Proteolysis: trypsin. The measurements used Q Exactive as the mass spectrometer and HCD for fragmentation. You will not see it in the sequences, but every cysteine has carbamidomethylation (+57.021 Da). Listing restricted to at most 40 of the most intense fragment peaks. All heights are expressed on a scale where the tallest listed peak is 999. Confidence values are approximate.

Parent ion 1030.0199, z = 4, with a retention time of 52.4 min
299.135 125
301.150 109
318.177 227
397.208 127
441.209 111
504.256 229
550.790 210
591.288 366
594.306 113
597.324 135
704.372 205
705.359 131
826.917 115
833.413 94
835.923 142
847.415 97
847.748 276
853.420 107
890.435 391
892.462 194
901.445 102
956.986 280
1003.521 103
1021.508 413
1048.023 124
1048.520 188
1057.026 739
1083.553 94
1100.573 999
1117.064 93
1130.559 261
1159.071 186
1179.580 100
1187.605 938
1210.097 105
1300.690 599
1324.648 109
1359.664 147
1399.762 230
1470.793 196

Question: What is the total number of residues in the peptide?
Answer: It contains 39 residues.

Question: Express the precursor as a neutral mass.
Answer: Taking the proton mass 1.00728 off the m/z and then multiplying by 4 gives 4116.050 Da.

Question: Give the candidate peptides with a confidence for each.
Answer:
#1 KITIEEIYNAHEAGTLEEAFGTGTAAVISPIGELSWNGK (0.90)

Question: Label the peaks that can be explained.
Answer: 318.177: y3 +NGK, 504.256: y4 +W, 591.288: y5 +S, 704.372: y6 +L, 833.413: y7 +E, 890.435: y8 +G, 1003.521: y9 +I, 1100.573: y10 +P, 550.790: y10^2, 1187.605: y11 +S, 594.306: y11^2, 1300.690: y12 +I, 1399.762: y13 +V, 1470.793: y14 +A, 835.923: b15^2, 892.462: b16^2 +L, 956.986: b17^2 +E, 1021.508: b18^2 +E, 1057.026: b19^2 +A, 1130.559: b20^2 +F, 1159.071: b21^2 +G, 1359.664: b26^2, 301.150: y3-NH3, 1083.553: y10-NH3, 826.917: b15-H2O^2, 1048.023: b19-H2O^2, 1048.520: b19-NH3^2, 397.208: internal PIGE, 597.324: internal PIGELS